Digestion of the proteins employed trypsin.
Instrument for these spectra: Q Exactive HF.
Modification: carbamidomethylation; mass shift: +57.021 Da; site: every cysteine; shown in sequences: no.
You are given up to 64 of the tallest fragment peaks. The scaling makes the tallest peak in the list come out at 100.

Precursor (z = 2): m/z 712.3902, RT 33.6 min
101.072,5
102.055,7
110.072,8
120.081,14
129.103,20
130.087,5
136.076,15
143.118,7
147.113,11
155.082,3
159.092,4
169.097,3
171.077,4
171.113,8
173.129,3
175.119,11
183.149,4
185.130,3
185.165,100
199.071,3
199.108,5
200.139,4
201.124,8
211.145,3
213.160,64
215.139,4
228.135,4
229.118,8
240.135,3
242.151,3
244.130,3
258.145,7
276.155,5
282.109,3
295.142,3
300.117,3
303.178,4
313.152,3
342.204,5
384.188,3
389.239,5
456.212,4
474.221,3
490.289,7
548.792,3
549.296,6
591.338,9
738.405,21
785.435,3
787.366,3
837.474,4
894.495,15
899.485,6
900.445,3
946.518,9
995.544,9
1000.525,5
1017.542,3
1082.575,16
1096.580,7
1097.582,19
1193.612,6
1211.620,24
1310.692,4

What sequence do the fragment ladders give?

The precursor is at m/z 712.3902, its charge is 2+, and its neutral mass is 1422.766 Da.

y series from the C-terminal end, starting value H2O + H+ (19.018):
y1 147.113: +128.095 = K
y2 276.155: +129.042 = E
y3 389.239: +113.084 = L/I
y4 490.289: +101.050 = T
y5 591.338: +101.049 = T
y6 738.405: +147.067 = F
y7 837.474: +99.069 = V
y8 894.495: +57.021 = G
y9 995.544: +101.049 = T
y10 1082.575: +87.031 = S
y11 1211.620: +129.045 = E
y12 1310.692: +99.072 = V
From the last y ion up to MH+: 113.08 = L/I

We read the b series from the N-terminus, starting from a proton (1.007):
b2 213.160: +212.153 = tentatively L/I + V, order unknown
b3 342.204: +129.044 = E

IVESTGVFTTIEK, calculated mass 1422.761 Da, is the peptide that was matched. Telling L from I takes more than these masses.

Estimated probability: 99%
Peak annotations:
Imm-E: 102.055
Imm-F: 120.081
y1-H2O+: 129.103
y1-NH3+: 130.087
y1+: 147.113
a2+: 185.165
internal-VE-CO: 201.124
b2+: 213.160
internal-TI: 215.139
internal-VE: 229.118
y2-H2O+: 258.145
y2+: 276.155
b3+: 342.204
y3+: 389.239
y4+: 490.289
y5+: 591.338
y6+: 738.405
y7+: 837.474
y8+: 894.495
y9+: 995.544
y10+: 1082.575
y11-H2O+: 1193.612
y11+: 1211.620
y12+: 1310.692